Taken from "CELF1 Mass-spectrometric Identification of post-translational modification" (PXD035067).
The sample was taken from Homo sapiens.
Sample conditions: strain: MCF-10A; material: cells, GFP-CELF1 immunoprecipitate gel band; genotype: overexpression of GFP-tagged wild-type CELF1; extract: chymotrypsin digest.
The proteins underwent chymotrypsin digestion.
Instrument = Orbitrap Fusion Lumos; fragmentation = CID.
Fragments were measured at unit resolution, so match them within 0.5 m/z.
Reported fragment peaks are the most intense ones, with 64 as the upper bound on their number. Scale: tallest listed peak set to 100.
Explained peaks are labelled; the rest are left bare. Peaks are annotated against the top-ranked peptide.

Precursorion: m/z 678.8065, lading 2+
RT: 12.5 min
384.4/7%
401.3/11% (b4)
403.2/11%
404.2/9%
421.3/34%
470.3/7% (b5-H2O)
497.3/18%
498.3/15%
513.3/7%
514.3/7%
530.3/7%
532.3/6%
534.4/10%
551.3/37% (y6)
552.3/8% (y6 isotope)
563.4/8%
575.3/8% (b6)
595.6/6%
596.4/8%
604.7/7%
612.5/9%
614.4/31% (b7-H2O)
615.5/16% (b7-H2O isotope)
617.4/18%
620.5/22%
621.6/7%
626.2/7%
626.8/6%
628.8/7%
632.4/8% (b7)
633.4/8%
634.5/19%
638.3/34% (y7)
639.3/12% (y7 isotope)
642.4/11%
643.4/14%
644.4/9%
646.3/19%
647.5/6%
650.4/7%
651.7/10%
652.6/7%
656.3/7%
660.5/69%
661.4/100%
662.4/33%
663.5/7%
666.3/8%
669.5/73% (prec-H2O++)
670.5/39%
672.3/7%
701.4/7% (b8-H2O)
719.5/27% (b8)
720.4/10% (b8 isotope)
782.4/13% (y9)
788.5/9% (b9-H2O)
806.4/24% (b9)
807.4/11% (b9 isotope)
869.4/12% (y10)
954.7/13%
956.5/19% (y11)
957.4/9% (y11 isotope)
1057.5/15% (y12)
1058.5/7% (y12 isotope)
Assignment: SVLTSSGSSPSSSSS 0.99
PTMs: none
Monoisotopic mass: 1355.6052 Da
Precursor error: -5.0 ppm
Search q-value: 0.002
Protein match: CUGBP Elav-like family member 1 (CELF1, Q92879)
Organism: Homo sapiens
Precursor neutral mass: 1355.598 Da
Peptide ends: one end was not made by the enzyme
Order not fixed by the main ion series: S1-L3, P10-S15